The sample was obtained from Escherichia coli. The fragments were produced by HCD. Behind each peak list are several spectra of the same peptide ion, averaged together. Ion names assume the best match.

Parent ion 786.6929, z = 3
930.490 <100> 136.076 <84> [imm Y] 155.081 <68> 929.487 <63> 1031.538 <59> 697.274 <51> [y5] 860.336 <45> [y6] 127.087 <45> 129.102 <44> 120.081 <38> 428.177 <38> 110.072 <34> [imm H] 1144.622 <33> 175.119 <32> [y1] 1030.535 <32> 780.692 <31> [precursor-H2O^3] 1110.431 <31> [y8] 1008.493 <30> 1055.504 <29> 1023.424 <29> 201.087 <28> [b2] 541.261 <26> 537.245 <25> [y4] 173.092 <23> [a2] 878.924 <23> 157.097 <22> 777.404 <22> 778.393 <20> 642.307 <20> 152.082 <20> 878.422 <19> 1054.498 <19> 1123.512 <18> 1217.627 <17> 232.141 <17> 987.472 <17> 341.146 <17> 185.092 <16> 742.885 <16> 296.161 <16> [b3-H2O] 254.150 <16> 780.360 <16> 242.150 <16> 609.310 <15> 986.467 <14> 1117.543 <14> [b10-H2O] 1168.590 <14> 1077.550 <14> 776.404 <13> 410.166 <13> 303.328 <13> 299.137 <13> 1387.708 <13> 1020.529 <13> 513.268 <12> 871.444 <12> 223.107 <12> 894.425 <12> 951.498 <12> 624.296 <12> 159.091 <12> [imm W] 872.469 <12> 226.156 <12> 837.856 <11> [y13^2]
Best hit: EALAWLHEQGLSYYC[Carbamidomethyl]TC[Carbamidomethyl]TR (prob. 99%)
Mods: carbamidomethylation on C15 and carbamidomethylation on C17 | Monoisotopic mass: 2357.0569 Da | Explained intensity: 27%